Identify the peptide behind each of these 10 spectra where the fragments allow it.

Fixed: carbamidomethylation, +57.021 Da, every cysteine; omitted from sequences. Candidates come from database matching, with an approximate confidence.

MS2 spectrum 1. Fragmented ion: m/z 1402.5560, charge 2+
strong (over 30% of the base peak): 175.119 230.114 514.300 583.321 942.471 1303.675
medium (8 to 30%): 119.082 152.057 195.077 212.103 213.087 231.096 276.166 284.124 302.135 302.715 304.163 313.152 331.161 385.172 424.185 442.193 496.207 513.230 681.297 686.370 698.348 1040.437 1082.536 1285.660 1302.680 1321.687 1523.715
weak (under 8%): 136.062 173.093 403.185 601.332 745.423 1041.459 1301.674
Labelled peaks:
m/z 514.300: y(4)
m/z 230.114: b(2)
m/z 175.119: y(1)
m/z 583.321: y(5)-H3PO4
m/z 942.471: y(8)-H3PO4
m/z 302.135: internal TEA
m/z 442.193: b(4)-H2O
m/z 231.096: internal TE
m/z 513.230: b(5)-H2O
m/z 331.161: b(3)
m/z 313.152: b(3)-H2O
m/z 1040.437: y(8)
m/z 681.297: y(5)
m/z 304.163: y(2)
m/z 213.087: b(2)-NH3
m/z 284.124: internal TEA-H2O
m/z 212.103: b(2)-H2O
m/z 698.348: y(6)-H3PO4
m/z 403.185: internal TEAT
m/z 173.093: internal AT
Match: TQTEATSDSYPGTADAS(ph)PFDS(ph)PLER at M+1 - 55%; alternatively TQTEATSDS(ph)YPGTADASPFDS(ph)PLER at M+1 - 15%; alternatively TQTEATS(ph)DSYPGTADASPFDS(ph)PLER at M+1 - 5%; alternatively TQTEATSDSYPGT(ph)ADASPFDS(ph)PLER at M+1 - 5%; alternatively another sequence or form - 20%

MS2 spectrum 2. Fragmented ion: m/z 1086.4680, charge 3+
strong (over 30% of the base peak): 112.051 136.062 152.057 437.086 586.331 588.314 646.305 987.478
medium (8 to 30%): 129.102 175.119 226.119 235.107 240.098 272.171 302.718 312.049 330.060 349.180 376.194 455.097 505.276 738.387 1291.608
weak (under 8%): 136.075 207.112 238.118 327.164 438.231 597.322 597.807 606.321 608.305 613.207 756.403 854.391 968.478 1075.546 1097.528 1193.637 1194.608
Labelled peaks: -
Match: no reliable match

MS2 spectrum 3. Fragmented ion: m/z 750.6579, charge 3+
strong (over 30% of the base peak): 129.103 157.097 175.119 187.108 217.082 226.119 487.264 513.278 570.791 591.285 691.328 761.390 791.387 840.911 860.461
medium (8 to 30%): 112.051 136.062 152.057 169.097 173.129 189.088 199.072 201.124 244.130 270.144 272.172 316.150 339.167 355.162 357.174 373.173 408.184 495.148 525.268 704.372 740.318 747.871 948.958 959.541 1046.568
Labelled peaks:
m/z 129.103: a(2)
m/z 570.791: y(10)-H3PO4++
m/z 175.119: y(1)
m/z 157.097: b(2)
m/z 487.264: y(4)
m/z 226.119: b(3)-H2O
m/z 513.278: y(9)-H3PO4++
m/z 355.162: b(4)-H2O
m/z 244.130: b(3)
m/z 740.318: y(13)-H3PO4++
m/z 373.173: b(4)
m/z 316.150: internal VSE
Match: GVSEVSIGS(ph)DDS(ph)ELARPNTR at M+1 - 80%; alternatively GVSEVS(ph)IGSDDS(ph)ELARPNTR at M+1 - 10%

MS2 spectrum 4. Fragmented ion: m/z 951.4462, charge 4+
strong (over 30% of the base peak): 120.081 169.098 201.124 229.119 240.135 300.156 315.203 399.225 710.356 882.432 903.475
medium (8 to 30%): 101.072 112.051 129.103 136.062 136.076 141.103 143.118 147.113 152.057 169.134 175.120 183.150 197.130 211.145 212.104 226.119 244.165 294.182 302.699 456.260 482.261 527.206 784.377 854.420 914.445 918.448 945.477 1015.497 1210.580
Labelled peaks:
m/z 120.081: imm(F)
m/z 300.156: b(3)
m/z 229.119: b(2)
m/z 240.135: internal PAA
m/z 201.124: a(2)
m/z 882.432: y(17)-H3PO4++
m/z 399.225: b(4)
m/z 945.477: y(9)
m/z 175.120: y(1)
m/z 1210.580: y(24)-H3PO4++
m/z 784.377: y(15)-H3PO4++
m/z 456.260: y(4)
Match: DLAVVDCSPLTLPAAVSCAPVSPHSMT(ph)PSSAFPSPR at M+1 - 35%; alternatively DLAVVDCSPLTLPAAVSCAPVS(ph)PHSMTPSSAFPSPR at M+1 - 35%; alternatively DLAVVDCSPLTLPAAVSCAPVSPHS(ph)MTPSSAFPSPR at M+1 - 15%

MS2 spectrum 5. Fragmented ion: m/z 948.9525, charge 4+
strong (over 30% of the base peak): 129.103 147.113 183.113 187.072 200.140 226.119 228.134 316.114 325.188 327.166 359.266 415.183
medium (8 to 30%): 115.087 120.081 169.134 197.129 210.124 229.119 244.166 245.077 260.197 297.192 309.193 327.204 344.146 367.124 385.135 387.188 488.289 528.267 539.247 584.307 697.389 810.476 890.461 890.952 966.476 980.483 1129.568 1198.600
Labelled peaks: -
Match: not identified

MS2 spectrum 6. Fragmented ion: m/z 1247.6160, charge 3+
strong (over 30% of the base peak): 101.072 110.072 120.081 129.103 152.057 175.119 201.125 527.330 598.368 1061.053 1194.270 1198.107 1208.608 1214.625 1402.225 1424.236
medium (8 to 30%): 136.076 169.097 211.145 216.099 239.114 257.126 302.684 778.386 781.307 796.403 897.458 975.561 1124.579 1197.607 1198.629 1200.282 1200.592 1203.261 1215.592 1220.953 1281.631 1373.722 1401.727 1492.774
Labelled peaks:
m/z 175.119: y(1)
m/z 527.330: y(5)
m/z 101.072: imm(Q)
m/z 598.368: y(6)
m/z 1214.625: prec-H3PO4+++
m/z 201.125: b(2)
m/z 110.072: imm(H)
m/z 975.561: y(9)
m/z 136.076: imm(Y)
m/z 1200.592: b(21)++
m/z 257.126: internal AQG
m/z 796.403: b(7)
m/z 1281.631: b(11)
m/z 897.458: b(8)
m/z 778.386: b(7)-H2O
m/z 1124.579: y(21)-H3PO4++
Match: LSQQTTHTQQQIQAQGQSYSRPTS(ph)TLYAPIAAR at M+1 - 55%; alternatively LSQQTTHTQQQIQAQGQSYSRPT(ph)STLYAPIAAR at M+1 - 10%; alternatively LSQQTTHTQQQIQAQGQSYS(ph)RPTSTLYAPIAAR at M+1 - 5%; alternatively LSQQTTHTQQQIQAQGQS(ph)YSRPTSTLYAPIAAR at M+1 - 5%; alternatively another sequence or form - 25%

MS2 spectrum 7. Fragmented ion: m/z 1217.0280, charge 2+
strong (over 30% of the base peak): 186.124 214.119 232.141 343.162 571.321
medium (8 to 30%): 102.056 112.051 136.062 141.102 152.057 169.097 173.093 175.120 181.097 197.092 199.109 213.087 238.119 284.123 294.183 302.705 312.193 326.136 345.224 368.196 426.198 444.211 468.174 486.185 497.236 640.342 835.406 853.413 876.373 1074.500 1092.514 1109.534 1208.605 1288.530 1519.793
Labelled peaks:
m/z 214.119: b(2)
m/z 571.321: y(5)
m/z 186.124: a(2)
m/z 232.141: y(2)
m/z 343.162: b(3)
m/z 497.236: b(5)-H2O
m/z 426.198: b(4)-H2O
m/z 345.224: y(3)
m/z 444.211: b(4)
m/z 175.120: y(1)
m/z 213.087: internal DP
m/z 294.183: internal PTI-H2O
m/z 199.109: internal PT
m/z 640.342: y(6)-H3PO4
m/z 181.097: internal PT-H2O
m/z 312.193: internal PTI
m/z 173.093: internal TA
m/z 197.092: b(2)-NH3
m/z 102.056: imm(E)
m/z 326.136: b(3)-NH3
Match: NVETAS(ph)DPTIVQQGSSS(ph)PELGR at M+1 - 45%; alternatively NVETASDPT(ph)IVQQGSSS(ph)PELGR at M+1 - 15%; alternatively NVETASDPTIVQQGS(ph)SS(ph)PELGR at M+1 - 10%; alternatively NVETASDPTIVQQGSS(ph)S(ph)PELGR at M+1 - 10%; alternatively another sequence or form - 20%

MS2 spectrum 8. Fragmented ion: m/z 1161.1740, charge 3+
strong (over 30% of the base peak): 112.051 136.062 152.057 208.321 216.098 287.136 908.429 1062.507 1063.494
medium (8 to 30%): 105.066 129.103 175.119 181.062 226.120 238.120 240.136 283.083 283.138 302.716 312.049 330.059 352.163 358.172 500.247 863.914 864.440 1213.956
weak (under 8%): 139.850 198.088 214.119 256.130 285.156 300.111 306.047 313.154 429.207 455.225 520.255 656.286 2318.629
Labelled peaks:
m/z 216.098: b(2)
m/z 287.136: b(3)
m/z 908.429: y(8)
m/z 358.172: b(4)
m/z 129.103: y(1)-H2O
m/z 863.914: y(16)++
m/z 238.120: internal PAS-H2O
m/z 500.247: b(6)
m/z 240.136: internal APA
m/z 283.138: internal APN
m/z 429.207: b(5)
m/z 256.130: internal PAS
m/z 285.156: internal AAAA
m/z 214.119: internal AAA
m/z 198.088: b(2)-H2O
Match: SQAAAASGASS(ph)PAPNAS(ph)PAPASSAYNKPYTGDVEK at M+1 - 30%; alternatively SQAAAAS(ph)GASSPAPNAS(ph)PAPASSAYNKPYTGDVEK at M+1 - 10%; alternatively SQAAAASGAS(ph)SPAPNAS(ph)PAPASSAYNKPYTGDVEK at M+1 - 10%; alternatively another sequence or form - 50%

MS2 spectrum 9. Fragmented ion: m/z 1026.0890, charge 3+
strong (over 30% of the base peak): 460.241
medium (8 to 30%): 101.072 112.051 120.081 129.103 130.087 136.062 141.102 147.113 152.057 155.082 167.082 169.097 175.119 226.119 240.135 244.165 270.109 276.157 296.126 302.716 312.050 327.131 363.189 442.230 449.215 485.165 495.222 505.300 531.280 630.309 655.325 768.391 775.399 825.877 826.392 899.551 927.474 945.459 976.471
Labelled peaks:
m/z 460.241: y(4)
m/z 775.399: y(7)
m/z 129.103: y(1)-H2O
m/z 226.119: internal PAG
m/z 270.109: internal PGD
m/z 147.113: y(1)
m/z 531.280: y(5)
m/z 327.131: internal GPGD
m/z 495.222: internal PAGPGD
m/z 442.230: y(4)-H2O
m/z 276.157: y(2)
m/z 130.087: y(1)-NH3
m/z 101.072: imm(Q)
m/z 120.081: imm(F)
m/z 363.189: y(3)
m/z 240.135: internal APA
m/z 485.165: b(5)-H2O
m/z 825.877: y(16)++
Match: EGSNDSET(ph)PTQQAPAGPGDITS(ph)PFAPSEK at M+1 - 45%; alternatively EGS(ph)NDSETPTQQAPAGPGDITS(ph)PFAPSEK at M+1 - 15%; alternatively EGSNDS(ph)ETPTQQAPAGPGDITS(ph)PFAPSEK at M+1 - 15%; alternatively EGSNDSET(ph)PTQQAPAGPGDIT(ph)SPFAPSEK at M+1 - 5%; alternatively another sequence or form - 20%

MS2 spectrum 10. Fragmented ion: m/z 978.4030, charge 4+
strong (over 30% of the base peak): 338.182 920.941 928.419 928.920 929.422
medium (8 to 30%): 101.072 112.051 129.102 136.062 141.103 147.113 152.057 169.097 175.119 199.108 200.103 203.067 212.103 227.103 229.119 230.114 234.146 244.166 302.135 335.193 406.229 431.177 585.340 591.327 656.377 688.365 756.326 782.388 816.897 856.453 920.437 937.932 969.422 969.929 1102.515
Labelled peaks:
m/z 129.102: y(1)-H2O
m/z 335.193: y(3)
m/z 302.135: b(3)
m/z 856.453: y(10)-H3PO4
m/z 431.177: b(4)
m/z 406.229: y(4)
m/z 688.365: y(8)-H3PO4
m/z 147.113: y(1)
m/z 234.146: y(2)
m/z 101.072: imm(Q)
m/z 203.067: b(2)
Match: SDVEMADASAAQT(ph)PAPESAAQTQQTDDASPAAS(ph)AAATSK at M+2 - 15%; alternatively SDVEMADASAAQTPAPESAAQTQQTDDAS(ph)PAAS(ph)AAATSK at M+2 - 5%; alternatively SDVEMADAS(ph)AAQTPAPESAAQTQQTDDASPAAS(ph)AAATSK at M+2 - 5%; alternatively SDVEMADAS(ph)AAQ(deam)TPAPESAAQTQQTDDASPAAS(ph)AAATSK at M+1 - 5%; alternatively another sequence or form - 70%

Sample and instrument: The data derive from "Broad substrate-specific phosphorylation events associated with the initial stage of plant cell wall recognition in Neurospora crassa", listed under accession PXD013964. The sample is from Neurospora crassa. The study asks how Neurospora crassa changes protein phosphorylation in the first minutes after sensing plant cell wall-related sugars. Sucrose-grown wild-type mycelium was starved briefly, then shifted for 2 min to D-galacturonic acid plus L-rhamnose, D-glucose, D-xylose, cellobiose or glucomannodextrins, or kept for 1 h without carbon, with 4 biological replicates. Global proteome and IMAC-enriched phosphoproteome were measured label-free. Digestion of the proteins employed trypsin. Spectra were acquired on Q Exactive.